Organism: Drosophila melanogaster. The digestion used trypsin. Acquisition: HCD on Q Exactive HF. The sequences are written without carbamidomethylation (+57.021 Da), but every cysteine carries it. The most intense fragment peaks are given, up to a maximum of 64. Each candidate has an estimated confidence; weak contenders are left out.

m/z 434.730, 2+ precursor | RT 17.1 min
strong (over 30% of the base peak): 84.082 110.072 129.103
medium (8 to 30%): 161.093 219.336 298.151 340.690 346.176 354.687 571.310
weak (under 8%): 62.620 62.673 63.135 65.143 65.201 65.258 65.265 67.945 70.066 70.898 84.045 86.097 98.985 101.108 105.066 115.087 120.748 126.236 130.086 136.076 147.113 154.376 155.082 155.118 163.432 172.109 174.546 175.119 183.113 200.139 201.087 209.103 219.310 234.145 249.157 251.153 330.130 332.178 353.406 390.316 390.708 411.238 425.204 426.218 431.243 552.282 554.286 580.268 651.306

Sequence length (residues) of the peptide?
Peptide length = 8 residues.

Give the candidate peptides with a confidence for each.
KAEELHAA
ID confidence: 95%

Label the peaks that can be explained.
84.082	Imm-K-NH3
110.072	Imm-H
354.687	b6++
298.151	y3
346.176	b6-NH3++
161.093	y2
571.310	b5
86.097	Imm-L/I
426.218	prec-NH3++
84.045	Imm-E-H2O
651.306	y6-H2O
183.113	b2-NH3
101.108	a1
330.130	int. AEE
554.286	b5-NH3
411.238	y4
200.139	b2

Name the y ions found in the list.
y2, y3 and y4.

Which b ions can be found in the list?
b2, b5 and b6.